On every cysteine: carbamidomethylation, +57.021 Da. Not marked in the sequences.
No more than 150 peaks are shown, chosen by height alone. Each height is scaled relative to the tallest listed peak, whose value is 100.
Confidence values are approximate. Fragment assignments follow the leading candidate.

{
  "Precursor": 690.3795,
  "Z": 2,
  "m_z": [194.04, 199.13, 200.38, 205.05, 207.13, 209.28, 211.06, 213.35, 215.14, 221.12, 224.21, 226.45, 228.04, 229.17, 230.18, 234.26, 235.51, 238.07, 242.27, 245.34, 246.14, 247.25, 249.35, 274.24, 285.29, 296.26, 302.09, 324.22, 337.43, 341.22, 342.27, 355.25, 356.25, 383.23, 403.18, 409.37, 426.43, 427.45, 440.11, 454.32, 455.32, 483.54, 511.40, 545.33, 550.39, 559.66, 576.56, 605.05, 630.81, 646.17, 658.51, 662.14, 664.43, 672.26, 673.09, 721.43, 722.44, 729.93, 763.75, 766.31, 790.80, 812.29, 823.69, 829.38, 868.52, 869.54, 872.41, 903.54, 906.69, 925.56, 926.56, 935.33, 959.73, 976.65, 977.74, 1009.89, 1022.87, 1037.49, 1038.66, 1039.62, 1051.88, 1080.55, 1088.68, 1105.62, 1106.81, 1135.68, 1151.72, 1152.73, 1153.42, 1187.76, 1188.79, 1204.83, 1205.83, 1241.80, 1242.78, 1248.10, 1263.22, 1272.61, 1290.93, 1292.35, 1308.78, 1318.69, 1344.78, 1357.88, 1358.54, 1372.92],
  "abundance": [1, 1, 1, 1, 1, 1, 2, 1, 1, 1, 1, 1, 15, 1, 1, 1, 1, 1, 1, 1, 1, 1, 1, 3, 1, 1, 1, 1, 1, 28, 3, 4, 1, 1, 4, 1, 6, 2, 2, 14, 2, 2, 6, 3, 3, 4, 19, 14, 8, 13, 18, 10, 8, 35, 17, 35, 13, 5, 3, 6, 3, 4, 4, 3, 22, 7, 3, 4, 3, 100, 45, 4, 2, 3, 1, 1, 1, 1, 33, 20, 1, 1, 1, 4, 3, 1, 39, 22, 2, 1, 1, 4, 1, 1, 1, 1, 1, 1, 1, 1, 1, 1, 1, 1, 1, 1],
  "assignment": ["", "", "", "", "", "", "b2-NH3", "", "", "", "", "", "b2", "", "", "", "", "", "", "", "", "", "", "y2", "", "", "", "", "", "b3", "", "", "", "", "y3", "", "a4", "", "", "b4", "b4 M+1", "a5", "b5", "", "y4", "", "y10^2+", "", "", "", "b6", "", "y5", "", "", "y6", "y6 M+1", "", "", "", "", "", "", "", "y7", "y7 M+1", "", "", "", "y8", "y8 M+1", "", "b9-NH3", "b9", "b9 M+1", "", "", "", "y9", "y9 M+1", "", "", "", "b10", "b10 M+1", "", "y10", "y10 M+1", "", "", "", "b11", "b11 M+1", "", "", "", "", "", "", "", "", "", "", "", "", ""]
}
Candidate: VQLIGFGNFEVR at M+1
Reliability: probable
Lower-ranked matches: n/a
PTMs: none
Explained intensity: 72%
Cleavages seen: 10 of 11
Order not fixed by the main ion series: V1-Q2

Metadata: Sample source (organism): Staphylococcus aureus subsp. aureus str. Newman. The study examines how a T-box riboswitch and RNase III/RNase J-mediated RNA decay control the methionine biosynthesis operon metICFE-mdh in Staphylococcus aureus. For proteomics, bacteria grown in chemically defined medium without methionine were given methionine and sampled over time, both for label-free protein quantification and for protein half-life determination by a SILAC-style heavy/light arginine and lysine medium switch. Conditions of this sample: strain: Newman; material: cells; medium: chemically defined medium without methionine; treatment: methionine addition after methionine deprivation; dose: 10 mM methionine. The digestion used trypsin. Fragments were measured at unit resolution, so match them within 0.5 m/z.